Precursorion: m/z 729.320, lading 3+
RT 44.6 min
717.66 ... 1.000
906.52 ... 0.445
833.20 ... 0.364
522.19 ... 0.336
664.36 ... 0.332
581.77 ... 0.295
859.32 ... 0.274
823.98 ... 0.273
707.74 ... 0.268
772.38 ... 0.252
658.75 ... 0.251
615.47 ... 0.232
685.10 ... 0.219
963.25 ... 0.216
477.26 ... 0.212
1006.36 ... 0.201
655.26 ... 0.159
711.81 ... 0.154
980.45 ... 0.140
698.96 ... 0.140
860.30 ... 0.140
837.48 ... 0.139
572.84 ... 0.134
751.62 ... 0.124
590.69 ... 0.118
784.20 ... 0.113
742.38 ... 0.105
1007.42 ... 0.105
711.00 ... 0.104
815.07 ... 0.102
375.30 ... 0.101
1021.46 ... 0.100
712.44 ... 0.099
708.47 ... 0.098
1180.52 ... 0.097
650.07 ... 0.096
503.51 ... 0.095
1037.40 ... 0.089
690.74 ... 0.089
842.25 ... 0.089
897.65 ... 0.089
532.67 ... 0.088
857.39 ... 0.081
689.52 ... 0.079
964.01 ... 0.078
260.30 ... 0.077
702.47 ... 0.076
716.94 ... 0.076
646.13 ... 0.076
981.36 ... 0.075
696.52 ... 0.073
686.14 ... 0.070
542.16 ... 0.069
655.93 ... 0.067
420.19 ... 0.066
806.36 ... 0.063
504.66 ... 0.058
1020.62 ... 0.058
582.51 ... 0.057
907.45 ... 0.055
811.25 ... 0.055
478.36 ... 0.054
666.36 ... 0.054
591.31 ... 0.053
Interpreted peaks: 522.19 -> y4 | 772.38 -> y6 | 859.32 -> y7 | 1006.36 -> y8 | 666.36 -> y11++ | 716.94 -> y12++ | 837.48 -> y15++ | 1180.52 -> b12 | 590.69 -> b12++ | 664.36 -> b13++ | 751.62 -> b15++ | 833.20 -> b16++ | 906.52 -> b17++ | 963.25 -> b18++ | 980.45 -> y19-H3PO4++ | 542.16 -> b12-H3PO4++ | 581.77 -> b12-H2O++ | 615.47 -> b13-H3PO4++ | 655.26 -> b13-H2O++ | 658.75 -> b14-H3PO4++ | 698.96 -> b14-H2O++ | 702.47 -> b15-H3PO4++ | 742.38 -> b15-H2O++ | 823.98 -> b16-H2O++ | 857.39 -> b17-H3PO4++ | 707.74 -> b14++ or y12-H2O++ | 860.30 -> y7 isotope | 1007.42 -> y8 isotope
Putative IDs:
  KGETPPSGTS[+79.9663]SAFSSYFNNK 40%
  KGET[+79.9663]PPSGTSSAFSSYFNNK 25%
  KGETPPSGTSS[+79.9663]AFSSYFNNK 15%
  KGETPPSGT[+79.9663]SSAFSSYFNNK 15%

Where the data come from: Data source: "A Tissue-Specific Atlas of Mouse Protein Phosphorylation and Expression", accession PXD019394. This sample is of Mus musculus origin. Tissue protein extracts separated by SDS-PAGE (65 µg), gel slices digested in-gel with trypsin; phosphopeptides enriched by SCX fractionation and IMAC; LC-MS/MS on LTQ-Velos-Orbitrap. The digesting enzyme was trypsin. The experiment used CID for fragmentation. Expect fragment mass errors of up to 0.5 m/z.